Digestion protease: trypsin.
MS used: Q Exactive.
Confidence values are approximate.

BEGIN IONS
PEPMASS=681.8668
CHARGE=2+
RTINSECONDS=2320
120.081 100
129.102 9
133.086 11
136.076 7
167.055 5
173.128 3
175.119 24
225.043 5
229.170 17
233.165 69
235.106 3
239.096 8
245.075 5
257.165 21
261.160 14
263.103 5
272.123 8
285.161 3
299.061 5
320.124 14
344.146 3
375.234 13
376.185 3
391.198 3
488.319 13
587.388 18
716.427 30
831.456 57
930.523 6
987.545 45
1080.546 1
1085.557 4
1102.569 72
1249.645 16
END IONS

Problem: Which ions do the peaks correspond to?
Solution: 120.081: immonium F, 175.119: y1, 233.165: a2, 235.106: int FD-CO, 245.075: int DE, 261.160: b2, 263.103: int FD, 272.123: int DGV, 320.124: int FDG, 344.146: int VDE, 375.234: y3, 376.185: b3, 488.319: y4, 587.388: y5, 716.427: y6, 831.456: y7, 930.523: y8, 987.545: y9, 1085.557: y10-NH3, 1102.569: y10, 1249.645: y11

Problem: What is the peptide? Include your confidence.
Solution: IFDGVDEVLSLR (prob. 0.99)